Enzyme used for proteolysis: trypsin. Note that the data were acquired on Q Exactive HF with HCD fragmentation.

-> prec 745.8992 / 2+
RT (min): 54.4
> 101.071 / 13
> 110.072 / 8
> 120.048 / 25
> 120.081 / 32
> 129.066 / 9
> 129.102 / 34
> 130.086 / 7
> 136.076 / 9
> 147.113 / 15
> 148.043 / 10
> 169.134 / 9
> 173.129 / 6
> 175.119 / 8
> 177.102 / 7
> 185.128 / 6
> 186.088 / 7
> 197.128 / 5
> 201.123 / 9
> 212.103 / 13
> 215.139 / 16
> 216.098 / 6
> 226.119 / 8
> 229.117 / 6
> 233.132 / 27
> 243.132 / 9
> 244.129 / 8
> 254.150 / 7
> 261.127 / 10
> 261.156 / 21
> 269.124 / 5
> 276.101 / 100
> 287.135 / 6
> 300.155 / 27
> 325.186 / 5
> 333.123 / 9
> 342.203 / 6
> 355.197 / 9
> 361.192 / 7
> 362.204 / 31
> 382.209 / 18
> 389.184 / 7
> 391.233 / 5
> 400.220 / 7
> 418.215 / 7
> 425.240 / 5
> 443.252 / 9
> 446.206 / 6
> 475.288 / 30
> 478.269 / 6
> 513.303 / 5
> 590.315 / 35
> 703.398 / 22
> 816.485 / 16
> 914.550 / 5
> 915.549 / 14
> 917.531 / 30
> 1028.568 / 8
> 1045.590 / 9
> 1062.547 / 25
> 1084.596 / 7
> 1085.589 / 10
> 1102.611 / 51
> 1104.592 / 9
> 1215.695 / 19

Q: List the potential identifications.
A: GAM(ox)IGQTLIDLTNK, 99%

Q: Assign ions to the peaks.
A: 276.101 b3, 1102.611 y10, 590.315 y5, 129.102 y1-18, 362.204 y3, 917.531 y8, 475.288 y4, 233.132 int(M(ox)I-28), 703.398 y6, 261.156 y2, 1215.695 y11, 382.209 b5-64, 215.139 int(TL), 816.485 y7, 147.113 y1, 101.071 a2, 212.103 b3-64, 1085.589 y10-17, 261.127 int(M(ox)I), 201.123 int(ID-28), 1045.590 y9, 443.252 int(TLID), 129.066 b2, 1028.568 y9-17, 244.129 y2-17, 400.220 int(IGQT), 1084.596 y10-18, 361.192 a4, 389.184 b4, 130.086 y1-17, 186.088 int(GQ), 418.215 a5, 287.135 int(GQT), 446.206 b5, 216.098 int(TN), 229.117 int(ID), 342.203 int(LID), 325.186 b4-64, 197.128 int(TL-18), 269.124 int(GQT-18)

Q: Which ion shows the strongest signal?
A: The signal at m/z 276.101 corresponds to b3, namely the first 3 residues (GAM), charge 1+.

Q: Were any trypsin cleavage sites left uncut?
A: There are none.

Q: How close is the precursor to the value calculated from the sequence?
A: The mass error is +1.9 ppm, as the calculated m/z is 745.8978.